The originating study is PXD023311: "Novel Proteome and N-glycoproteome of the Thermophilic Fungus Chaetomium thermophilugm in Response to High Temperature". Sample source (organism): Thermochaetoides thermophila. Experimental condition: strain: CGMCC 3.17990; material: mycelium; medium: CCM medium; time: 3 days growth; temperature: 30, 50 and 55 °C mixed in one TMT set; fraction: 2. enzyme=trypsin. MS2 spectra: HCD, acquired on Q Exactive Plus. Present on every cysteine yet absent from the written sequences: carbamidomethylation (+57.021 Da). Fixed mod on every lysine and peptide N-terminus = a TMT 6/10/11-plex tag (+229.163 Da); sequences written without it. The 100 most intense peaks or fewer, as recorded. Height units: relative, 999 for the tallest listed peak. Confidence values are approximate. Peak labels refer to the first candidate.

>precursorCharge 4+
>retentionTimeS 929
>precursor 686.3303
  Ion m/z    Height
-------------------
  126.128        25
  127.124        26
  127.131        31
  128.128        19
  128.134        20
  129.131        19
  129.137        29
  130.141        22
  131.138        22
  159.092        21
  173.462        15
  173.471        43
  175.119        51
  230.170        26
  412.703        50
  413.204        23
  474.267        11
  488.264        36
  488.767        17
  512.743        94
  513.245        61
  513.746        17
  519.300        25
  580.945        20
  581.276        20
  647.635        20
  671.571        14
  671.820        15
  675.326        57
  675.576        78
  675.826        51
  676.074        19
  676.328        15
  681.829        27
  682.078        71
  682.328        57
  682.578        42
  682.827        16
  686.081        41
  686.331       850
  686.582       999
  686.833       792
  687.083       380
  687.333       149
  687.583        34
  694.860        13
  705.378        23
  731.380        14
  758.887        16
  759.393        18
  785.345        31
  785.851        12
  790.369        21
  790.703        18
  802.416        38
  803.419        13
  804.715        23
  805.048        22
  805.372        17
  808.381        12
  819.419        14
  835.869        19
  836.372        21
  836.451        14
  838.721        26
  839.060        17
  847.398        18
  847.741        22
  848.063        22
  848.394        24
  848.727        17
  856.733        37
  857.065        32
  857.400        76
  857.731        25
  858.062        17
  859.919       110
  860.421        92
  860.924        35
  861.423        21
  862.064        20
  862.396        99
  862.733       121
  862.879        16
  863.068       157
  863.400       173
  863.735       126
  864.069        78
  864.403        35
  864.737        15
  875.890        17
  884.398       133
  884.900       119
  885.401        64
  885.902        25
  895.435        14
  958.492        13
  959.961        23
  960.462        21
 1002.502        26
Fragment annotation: nothing assigned
Matches: no confident match